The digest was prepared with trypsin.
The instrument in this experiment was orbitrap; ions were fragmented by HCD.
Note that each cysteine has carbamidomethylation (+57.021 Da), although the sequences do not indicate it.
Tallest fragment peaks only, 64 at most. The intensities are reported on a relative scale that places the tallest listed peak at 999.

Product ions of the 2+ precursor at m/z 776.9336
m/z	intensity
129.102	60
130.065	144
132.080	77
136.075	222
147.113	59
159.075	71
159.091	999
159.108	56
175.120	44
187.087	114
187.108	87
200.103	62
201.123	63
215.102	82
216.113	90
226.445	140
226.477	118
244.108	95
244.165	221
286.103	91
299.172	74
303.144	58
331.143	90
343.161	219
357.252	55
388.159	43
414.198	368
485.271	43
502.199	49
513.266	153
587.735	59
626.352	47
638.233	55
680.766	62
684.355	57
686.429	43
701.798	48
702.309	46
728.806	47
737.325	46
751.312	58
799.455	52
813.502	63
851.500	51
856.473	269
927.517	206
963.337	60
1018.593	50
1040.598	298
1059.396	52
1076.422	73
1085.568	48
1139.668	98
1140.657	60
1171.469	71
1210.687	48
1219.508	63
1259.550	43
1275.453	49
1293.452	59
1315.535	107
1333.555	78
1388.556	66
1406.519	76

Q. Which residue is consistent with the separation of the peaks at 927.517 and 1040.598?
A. The observed gap, 113.081, agrees with the residue mass of leucine or isoleucine (L/I), 113.084.

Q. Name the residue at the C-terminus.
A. It is lysine (K).

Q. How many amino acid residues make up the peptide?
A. A total of 15 residues.

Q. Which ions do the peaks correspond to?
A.
| m/z | ion |
|---|---|
| 129.102 | y1-18 |
| 147.113 | y1 |
| 187.108 | a2 |
| 215.102 | b2 |
| 244.165 | y2 |
| 299.172 | int. VQA |
| 343.161 | b3 |
| 357.252 | y3 |
| 414.198 | b4 |
| 485.271 | a5 |
| 513.266 | b5 |
| 626.352 | b6 |
| 799.455 | y7 |
| 856.473 | y8 |
| 927.517 | y9 |
| 1040.598 | y10 |
| 1139.668 | y11 |

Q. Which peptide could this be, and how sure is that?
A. DVQAVLAGVDDLLPK
P(correct): 99%
Could also be: none

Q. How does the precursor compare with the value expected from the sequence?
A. Against the calculated m/z of 776.9327, the error is +1.2 ppm.

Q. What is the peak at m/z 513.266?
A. The ion at m/z 513.266 is b5, corresponding to the first 5 residues (DVQAV), charge 1+.